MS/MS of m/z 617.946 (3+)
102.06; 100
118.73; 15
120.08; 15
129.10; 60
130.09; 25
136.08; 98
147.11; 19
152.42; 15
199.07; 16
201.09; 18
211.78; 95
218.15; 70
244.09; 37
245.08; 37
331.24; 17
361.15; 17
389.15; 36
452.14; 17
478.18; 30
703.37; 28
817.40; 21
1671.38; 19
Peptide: ENYAIDEAENGDEAIAK 90%
Modifications: none
Chemical formula: C77H118N20O33
Calculated mass: 1850.8170 Da
Share of listed intensity explained: 70%
Cleavages seen: 6 of 16
Protein: Transcriptional regulatory protein ResD (resD, P35163)
Residues: 29-45
Organism: Bacillus subtilis
Precursor neutral mass: 1850.816 Da
Order not shown by the fragments: E1-N2, Y3-E9, G11-A14
Marked peaks:
m/z 147.11: y1
m/z 218.15: y2
m/z 331.24: y3
m/z 703.37: y7
m/z 817.40: y8
m/z 244.09: b2
m/z 129.10: y1-H2O
m/z 130.09: y1-NH3
m/z 389.15: b3-H2O
m/z 102.06: a1
m/z 201.09: int EA
m/z 245.08: int DE
m/z 136.08: Y immonium

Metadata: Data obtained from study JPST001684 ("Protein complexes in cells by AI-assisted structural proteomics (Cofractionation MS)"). Sample origin: Bacillus subtilis subsp. subtilis str. 168. Experimental condition: strain: 168. The sample was digested using trypsin. Instrument: Q Exactive.